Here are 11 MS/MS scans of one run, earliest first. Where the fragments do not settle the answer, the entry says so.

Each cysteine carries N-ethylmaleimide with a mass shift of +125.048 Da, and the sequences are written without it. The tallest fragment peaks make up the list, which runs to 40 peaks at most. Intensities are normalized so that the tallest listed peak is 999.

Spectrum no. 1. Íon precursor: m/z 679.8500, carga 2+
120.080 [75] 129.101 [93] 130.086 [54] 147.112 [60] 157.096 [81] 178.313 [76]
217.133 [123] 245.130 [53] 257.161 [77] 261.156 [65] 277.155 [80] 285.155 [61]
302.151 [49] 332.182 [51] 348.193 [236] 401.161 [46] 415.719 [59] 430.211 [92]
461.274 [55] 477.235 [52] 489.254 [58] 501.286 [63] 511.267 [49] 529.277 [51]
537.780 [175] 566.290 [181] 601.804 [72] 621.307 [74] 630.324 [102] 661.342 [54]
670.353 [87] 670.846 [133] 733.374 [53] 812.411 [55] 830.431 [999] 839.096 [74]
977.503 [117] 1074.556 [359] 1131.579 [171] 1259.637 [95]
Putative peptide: VGAGPFPTEQ[+0.9840]LNK 0.80; alternatively VGAGPFPTEQLN[+0.9840]K 0.15
What each peak is, assuming the first:
ion	m/z
F immonium	120.080
a(2)	129.101
y(1)-NH3	130.086
y(1)	147.112
b(2)	157.096
internal-PF-CO	217.133
internal-PF	245.130
a(4)	257.161
y(2)	261.156
b(4)	285.155
internal-GPF	302.151
y(7)²⁺	415.719
y(8)²⁺	489.254
a(6)	501.286
b(6)-H2O	511.267
b(6)	529.277
y(9)²⁺	537.780
y(10)²⁺	566.290
y(11)²⁺	601.804
y(12)-H2O²⁺	621.307
y(12)²⁺	630.324
parent-H2O²⁺	670.846
y(6)	733.374
y(7)-H2O	812.411
y(7)	830.431
y(8)	977.503
y(9)	1074.556
y(10)	1131.579
y(12)	1259.637

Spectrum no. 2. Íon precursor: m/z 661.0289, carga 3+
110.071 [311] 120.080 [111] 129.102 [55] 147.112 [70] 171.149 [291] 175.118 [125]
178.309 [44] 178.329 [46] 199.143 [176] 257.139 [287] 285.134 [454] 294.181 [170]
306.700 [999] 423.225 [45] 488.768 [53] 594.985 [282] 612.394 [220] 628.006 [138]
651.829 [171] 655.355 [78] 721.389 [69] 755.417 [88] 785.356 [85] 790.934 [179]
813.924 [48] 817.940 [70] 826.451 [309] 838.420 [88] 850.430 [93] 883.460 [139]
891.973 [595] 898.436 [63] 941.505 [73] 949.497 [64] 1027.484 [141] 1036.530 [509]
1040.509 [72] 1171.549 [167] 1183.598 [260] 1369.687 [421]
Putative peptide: VVMAATNRPNSIDPALRR 0.90
Modified residues: none
What each peak is:
ion	m/z
a(2)	171.149
y(1)	175.118
b(2)	199.143
y(5)²⁺	306.700
y(16)³⁺	594.985
y(5)	612.394
y(17)³⁺	628.006
parent-NH3³⁺	655.355
y(13)²⁺	755.417
y(14)²⁺	790.934
y(15)-NH3²⁺	817.940
y(15)²⁺	826.451
y(16)-NH3²⁺	883.460
y(16)²⁺	891.973
y(17)²⁺	941.505
b(10)-H2O	1036.530
b(13)	1369.687

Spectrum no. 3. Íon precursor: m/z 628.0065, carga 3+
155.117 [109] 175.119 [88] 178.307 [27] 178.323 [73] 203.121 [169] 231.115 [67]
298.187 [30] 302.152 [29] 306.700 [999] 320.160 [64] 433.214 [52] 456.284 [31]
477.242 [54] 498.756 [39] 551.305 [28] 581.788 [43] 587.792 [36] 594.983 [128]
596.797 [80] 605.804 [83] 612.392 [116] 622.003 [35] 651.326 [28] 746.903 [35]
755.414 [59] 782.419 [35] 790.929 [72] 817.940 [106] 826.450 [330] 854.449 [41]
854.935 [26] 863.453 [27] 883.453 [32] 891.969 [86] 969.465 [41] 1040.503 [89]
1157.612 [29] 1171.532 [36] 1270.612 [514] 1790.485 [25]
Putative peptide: VMAATNRPNSIDPALRR 0.90
Modified residues: none
What each peak is:
ion	m/z
y(1)	175.119
a(2)	203.121
b(2)	231.115
y(5)-NH3²⁺	298.187
b(3)	302.152
y(5)²⁺	306.700
y(15)³⁺	551.305
y(16)³⁺	594.983
y(5)	612.392
parent-H2O³⁺	622.003
y(13)-NH3²⁺	746.903
y(13)²⁺	755.414
y(14)-NH3²⁺	782.419
y(14)²⁺	790.929
y(15)-NH3²⁺	817.940
y(15)²⁺	826.450
b(16)²⁺	854.449
y(16)-NH3²⁺	883.453
y(16)²⁺	891.969
b(12)	1270.612

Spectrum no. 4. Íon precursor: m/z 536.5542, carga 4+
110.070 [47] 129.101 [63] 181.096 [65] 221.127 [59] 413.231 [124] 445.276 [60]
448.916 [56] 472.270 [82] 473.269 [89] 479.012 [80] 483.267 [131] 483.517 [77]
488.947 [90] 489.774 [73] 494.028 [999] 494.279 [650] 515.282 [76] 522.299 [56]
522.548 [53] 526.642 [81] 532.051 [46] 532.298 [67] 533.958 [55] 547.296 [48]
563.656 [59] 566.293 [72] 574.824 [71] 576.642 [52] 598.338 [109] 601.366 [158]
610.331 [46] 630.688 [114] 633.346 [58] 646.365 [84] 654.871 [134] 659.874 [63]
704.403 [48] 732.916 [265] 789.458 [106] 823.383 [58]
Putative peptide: GLT[-18.0106]PSQIGVVLRDSHGVAQVK 0.55; alternatively GLTPS[-18.0106]QIGVVLRDSHGVAQVK 0.30
What each peak is, assuming the first:
ion	m/z
H immonium	110.070
y(1)-H2O	129.101
y(8)²⁺	413.231
y(4)	445.276
y(18)⁴⁺	473.269
y(14)³⁺	488.947
y(19)⁴⁺	494.028
y(19)⁴⁺ M+1	494.279
y(20)⁴⁺	522.299
y(20)⁴⁺ M+1	522.548
y(15)³⁺	526.642
parent-H2O⁴⁺	532.051
parent-NH3⁴⁺	532.298
b(16)³⁺	533.958
b(6)	566.293
y(17)³⁺	598.338
y(6)	601.366
y(18)³⁺	630.688
b(19)³⁺	633.346
y(12)-NH3²⁺	646.365
y(12)²⁺	654.871
b(13)²⁺	659.874
y(13)²⁺	704.403
y(14)²⁺	732.916
y(15)²⁺	789.458

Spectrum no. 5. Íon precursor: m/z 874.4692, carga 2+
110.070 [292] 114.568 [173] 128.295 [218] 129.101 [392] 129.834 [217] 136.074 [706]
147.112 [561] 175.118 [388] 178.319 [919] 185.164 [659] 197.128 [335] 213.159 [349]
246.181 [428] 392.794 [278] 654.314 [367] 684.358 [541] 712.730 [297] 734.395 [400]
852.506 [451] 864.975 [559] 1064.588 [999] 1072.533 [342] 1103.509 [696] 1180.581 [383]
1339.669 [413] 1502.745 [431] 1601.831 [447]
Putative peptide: VIVQQGARPDSSTYVK 0.90
Modified residues: none
What each peak is:
ion	m/z
y(1)-H2O	129.101
Y immonium	136.074
y(1)	147.112
a(2)	185.164
b(2)	213.159
y(2)	246.181
y(6)	684.358
b(8)	852.506
b(10)	1064.588
y(11)	1180.581
b(14)	1502.745
b(15)	1601.831

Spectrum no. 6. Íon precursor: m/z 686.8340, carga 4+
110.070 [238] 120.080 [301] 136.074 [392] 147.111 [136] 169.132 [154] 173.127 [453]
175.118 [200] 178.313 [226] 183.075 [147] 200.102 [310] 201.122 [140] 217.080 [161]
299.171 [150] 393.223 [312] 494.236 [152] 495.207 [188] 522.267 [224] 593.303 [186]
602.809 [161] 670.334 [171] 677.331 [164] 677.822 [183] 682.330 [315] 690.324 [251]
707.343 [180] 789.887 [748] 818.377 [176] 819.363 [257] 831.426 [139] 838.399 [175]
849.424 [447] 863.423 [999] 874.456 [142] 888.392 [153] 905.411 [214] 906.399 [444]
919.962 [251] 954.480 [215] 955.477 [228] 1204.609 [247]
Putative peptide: VALEHGVTM[+15.9949]IHPGYGFLSEN[-17.0265]AEFAR 0.25; alternatively VALEH[+15.9949]GVTMIHPGYGFLSEN[-17.0265]AEFAR 0.05
What each peak is, assuming the first:
ion	m/z
H immonium	110.070
F immonium	120.080
Y immonium	136.074
internal-VT-CO	173.127
y(1)	175.118
internal-VT	201.122
internal-SE	217.080
y(3)	393.223
y(4)	522.267
y(5)	593.303
b(11)²⁺	602.809
parent-H2O⁴⁺	682.330
y(6)	690.324
b(15)²⁺	789.887
y(7)	819.363
b(16)²⁺	863.423
y(8)-H2O	888.392
y(8)	906.399
b(17)²⁺	919.962
b(9)	954.480
b(9) M+1	955.477
b(11)	1204.609

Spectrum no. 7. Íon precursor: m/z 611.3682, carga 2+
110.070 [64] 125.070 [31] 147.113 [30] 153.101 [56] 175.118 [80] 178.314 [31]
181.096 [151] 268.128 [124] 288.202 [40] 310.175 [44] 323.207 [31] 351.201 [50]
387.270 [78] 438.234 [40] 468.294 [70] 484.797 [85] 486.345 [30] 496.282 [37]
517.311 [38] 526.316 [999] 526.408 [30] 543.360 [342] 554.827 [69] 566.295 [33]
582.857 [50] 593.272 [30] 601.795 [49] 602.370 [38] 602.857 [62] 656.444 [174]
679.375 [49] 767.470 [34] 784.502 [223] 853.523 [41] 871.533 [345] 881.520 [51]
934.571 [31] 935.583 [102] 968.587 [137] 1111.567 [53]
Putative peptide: GLT[-18.0106]PSQIGVVLR 0.85
Modified residues: dehydration on T3
What each peak is:
ion	m/z
b(2)-H2O	153.101
y(1)	175.118
internal-T[-18.0106]P	181.096
internal-T[-18.0106]PS	268.128
y(2)	288.202
a(4)	323.207
b(4)	351.201
y(3)	387.270
b(5)	438.234
y(9)²⁺	484.797
y(10)-H2O²⁺	517.311
y(10)²⁺	526.316
y(5)	543.360
b(6)	566.295
y(11)²⁺	582.857
parent-NH3²⁺	602.857
y(6)	656.444
b(7)	679.375
y(7)-NH3	767.470
y(7)	784.502
y(8)-H2O	853.523
y(8)	871.533
y(9)	968.587

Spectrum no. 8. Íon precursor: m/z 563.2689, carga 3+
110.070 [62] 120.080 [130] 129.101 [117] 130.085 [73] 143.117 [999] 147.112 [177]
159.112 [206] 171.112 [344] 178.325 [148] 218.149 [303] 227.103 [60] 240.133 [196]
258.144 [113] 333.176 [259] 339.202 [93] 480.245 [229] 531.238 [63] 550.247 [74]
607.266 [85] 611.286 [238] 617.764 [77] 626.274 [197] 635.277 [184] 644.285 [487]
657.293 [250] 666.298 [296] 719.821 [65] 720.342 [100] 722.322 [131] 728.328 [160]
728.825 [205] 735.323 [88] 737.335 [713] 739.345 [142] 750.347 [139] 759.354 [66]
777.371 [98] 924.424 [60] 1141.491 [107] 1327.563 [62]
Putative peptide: AVSVPELTQQMFDAK + an aluminium ion in place of three protons (+23.958 Da) (site open) 0.90
What each peak is:
ion	m/z
F immonium	120.080
y(1)-H2O	129.101
y(1)-NH3	130.085
a(2)	143.117
y(1)	147.112
b(2)	171.112
y(2)	218.149
b(3)-H2O	240.133
b(3)	258.144
y(3)	333.176
b(4)-H2O	339.202
y(4)	480.245
b(6)	607.266
y(5)	611.286
y(10)²⁺	617.764
y(11)-H2O²⁺	657.293
y(11)²⁺	666.298
b(7)	720.342
y(6)-NH3	722.322
y(6)	739.345
y(13)-H2O²⁺	750.347
y(13)²⁺	759.354

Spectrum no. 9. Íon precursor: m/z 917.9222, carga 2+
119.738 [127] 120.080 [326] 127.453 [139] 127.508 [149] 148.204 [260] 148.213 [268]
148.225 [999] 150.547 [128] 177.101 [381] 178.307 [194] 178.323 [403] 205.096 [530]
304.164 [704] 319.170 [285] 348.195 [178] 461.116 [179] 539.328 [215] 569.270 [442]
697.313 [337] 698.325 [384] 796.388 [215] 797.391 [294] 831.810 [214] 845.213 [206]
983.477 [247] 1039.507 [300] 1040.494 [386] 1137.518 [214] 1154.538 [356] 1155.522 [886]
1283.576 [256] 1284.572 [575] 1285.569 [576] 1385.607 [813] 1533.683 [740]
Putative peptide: GFVFTENGWVQ[+0.9840]SYGSR 0.99
Modified residues: deamidation on Q11
What each peak is:
ion	m/z
F immonium	120.080
a(2)	177.101
b(2)	205.096
b(3)	304.164
y(3)	319.170
internal-VFT	348.195
y(5)	569.270
y(6)	698.325
y(7)	797.391
y(8)	983.477
y(9)	1040.494
b(10)	1137.518
y(10)	1154.538
y(11)	1283.576

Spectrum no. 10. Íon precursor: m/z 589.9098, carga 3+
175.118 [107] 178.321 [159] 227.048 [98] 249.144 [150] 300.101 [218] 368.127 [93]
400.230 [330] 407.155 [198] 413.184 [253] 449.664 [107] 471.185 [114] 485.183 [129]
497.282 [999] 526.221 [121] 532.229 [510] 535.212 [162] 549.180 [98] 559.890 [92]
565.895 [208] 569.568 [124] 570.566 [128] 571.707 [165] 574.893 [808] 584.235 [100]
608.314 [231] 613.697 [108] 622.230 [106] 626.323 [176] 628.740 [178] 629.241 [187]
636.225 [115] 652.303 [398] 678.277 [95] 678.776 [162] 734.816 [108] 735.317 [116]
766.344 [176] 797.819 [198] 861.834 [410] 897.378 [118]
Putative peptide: CALVFGQMNEPPGAR with an iron(III) ion in place of three protons (+52.911 Da); the site is not settled 0.40
What each peak is:
ion	m/z
y(1)	175.118
y(5)²⁺	249.144
b(2)	300.101
y(4)	400.230
b(3)	413.184
y(5)	497.282
parent-NH3³⁺	584.235
y(11)²⁺	628.740
y(11)²⁺ M+1	629.241
y(12)²⁺	678.277
y(13)²⁺	734.816
y(13)²⁺ M+1	735.317

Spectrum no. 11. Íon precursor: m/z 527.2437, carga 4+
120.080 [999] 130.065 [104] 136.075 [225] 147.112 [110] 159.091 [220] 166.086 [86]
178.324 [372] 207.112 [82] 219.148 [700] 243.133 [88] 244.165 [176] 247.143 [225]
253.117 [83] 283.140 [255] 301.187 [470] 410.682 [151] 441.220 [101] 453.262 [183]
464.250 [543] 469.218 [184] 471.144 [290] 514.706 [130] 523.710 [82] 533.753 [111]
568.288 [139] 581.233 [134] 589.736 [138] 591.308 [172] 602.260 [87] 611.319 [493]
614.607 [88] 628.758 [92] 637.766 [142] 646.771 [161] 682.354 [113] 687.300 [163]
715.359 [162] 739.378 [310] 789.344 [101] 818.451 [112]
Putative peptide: FVPGQWVIDEGDGAFYGPK with an aluminium ion in place of three protons (+23.958 Da); the site is not settled 0.90
What each peak is:
ion	m/z
F immonium	120.080
Y immonium	136.075
y(1)	147.112
W immonium	159.091
a(2)	219.148
y(2)	244.165
b(2)	247.143
internal-PGQ	283.140
y(3)	301.187
y(4)	464.250
internal-PGQW	469.218
internal-PGQWV	568.288
y(5)	611.319
y(12)-H2O²⁺	637.766
y(12)²⁺	646.771
y(6)	682.354
y(13)-H2O²⁺	687.300
b(6)	715.359
y(7)	739.378
y(14)²⁺	789.344

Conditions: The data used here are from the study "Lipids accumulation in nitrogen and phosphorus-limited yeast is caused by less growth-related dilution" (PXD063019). Species in the dataset: Yarrowia lipolytica and Rhodotorula toruloides. The sample: strain: IFO0880; material: cells; method: label-free data-dependent acquisition, Orbitrap Fusion Lumos. Proteins were cut into peptides with trypsin. Acquired with HCD fragmentation.